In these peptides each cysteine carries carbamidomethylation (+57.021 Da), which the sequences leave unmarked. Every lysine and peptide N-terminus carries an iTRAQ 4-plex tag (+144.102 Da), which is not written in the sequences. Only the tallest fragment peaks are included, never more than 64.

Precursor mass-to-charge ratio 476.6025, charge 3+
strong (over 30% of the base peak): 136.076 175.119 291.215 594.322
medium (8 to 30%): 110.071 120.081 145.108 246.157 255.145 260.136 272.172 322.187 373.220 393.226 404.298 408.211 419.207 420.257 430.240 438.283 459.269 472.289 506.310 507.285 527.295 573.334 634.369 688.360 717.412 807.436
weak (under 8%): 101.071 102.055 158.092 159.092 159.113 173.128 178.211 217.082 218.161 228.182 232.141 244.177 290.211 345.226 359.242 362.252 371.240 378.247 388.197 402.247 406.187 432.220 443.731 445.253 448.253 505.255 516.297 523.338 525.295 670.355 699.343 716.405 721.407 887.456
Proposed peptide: TFLQTVSSEK, 99%
Formula: C58[13C]6H106N14[15N]2O20 | Mass error: -3.8 ppm | Matched intensity: 40% | Bond coverage: 8 of 9 | Observed mass: 1426.786 Da | Residues whose order the peaks leave open: T5-V6
Ions assigned: 101.071 -> Imm-Q, 102.055 -> Imm-E, 120.081 -> Imm-F, 145.108 -> intact tag, 218.161 -> a1, 246.157 -> b1, 291.215 -> y1, 393.226 -> b2, 402.247 -> y2-H2O, 420.257 -> y2, 506.310 -> b3, 507.285 -> y3, 594.322 -> y4, 634.369 -> b4, 717.412 -> b5-H2O

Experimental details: The sample analysed here came from Mus musculus. Recorded for this sample: material: sperm; itraq mix: Cmtm4 knockout and wild type. The digest was prepared with trypsin. Instrument used: Q Exactive.